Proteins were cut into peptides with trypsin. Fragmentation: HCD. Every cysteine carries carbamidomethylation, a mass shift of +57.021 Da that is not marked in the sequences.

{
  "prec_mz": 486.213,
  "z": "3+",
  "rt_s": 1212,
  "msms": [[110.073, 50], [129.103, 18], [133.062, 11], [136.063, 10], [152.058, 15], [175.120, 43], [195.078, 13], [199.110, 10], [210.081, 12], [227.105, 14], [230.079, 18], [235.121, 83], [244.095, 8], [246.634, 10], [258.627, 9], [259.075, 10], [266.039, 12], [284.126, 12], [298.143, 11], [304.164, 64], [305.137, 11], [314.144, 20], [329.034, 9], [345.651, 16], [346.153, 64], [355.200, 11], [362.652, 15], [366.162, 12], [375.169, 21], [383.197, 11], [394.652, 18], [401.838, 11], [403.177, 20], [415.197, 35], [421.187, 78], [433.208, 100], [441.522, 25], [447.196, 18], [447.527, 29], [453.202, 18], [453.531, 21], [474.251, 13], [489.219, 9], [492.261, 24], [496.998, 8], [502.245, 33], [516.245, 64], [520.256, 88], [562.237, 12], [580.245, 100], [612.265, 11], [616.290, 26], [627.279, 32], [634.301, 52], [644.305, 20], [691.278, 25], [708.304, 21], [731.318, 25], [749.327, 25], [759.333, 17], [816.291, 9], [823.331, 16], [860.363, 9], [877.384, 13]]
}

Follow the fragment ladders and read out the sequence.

The neutral mass calculated from the precursor m/z 486.213 and charge 3+ is 1455.617 Da.

y ladder from the C-terminus, baseline water + proton = 19.018:
y1 175.120: +156.102 = R
y2 304.164: +129.044 = E
y3 433.208: +129.044 = E
y4 580.245: +147.037 = M(+15.99)
y5 708.304: +128.059 = Q
y6 823.331: +115.027 = D
From the final y ion to the whole peptide (MH+): 633.29 = a gap (residues unknown)

b ladder, starting at 1.007 for a proton, read from the N-terminus:
b2 235.121: +234.114 = maybe A + Y, or F + S, or H + P; order not shown
b(n) 421.187: +186.066 = maybe W, or A + D, or E + G; order not shown
b(n) 520.256: +99.069 = V
b(n) 634.301: +114.045 = N
b(n) 749.327: +115.026 = D
b(n) 877.384: +128.057 = Q

Result: <gap 234.114><gap 186.066>VNDQM(ox)EER, incomplete where a mass is shown.

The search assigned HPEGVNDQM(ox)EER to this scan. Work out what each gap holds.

234.114: HP, 234.112 by calculation
186.066: EG, 186.064 by calculation
Peptide mass: 1455.605 Da (calculated).

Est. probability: 99%
Peak assignments: 433.21 y3 | 580.25 y4 | 520.26 b5 | 235.12 b2 | 421.19 b4 | 304.16 y2 | 516.25 y4-CH4SO | 346.15 b3-H2O | 634.30 b6 | 110.07 imm H | 175.12 y1 | 415.20 y3-H2O | 502.25 b5-H2O | 616.29 b6-H2O | 731.32 b7-H2O | 691.28 y5-NH3 | 749.33 b7 | 492.26 a5 | 708.30 y5 | 375.17 b7(2+) | 403.18 b4-H2O | 644.31 y5-CH4SO | 230.08 internal-ND | 759.33 y6-CH4SO | 823.33 y6 | 345.65 y5-H2O(2+) | 227.11 internal-PE | 877.38 b8 | 562.24 y4-H2O | 284.13 internal-PEG | 366.16 b7-H2O(2+) | 383.20 internal-PEGV | 612.27 internal-PEGVND | 199.11 internal-PE-CO | 860.36 b8-NH3 | 244.10 internal-DQ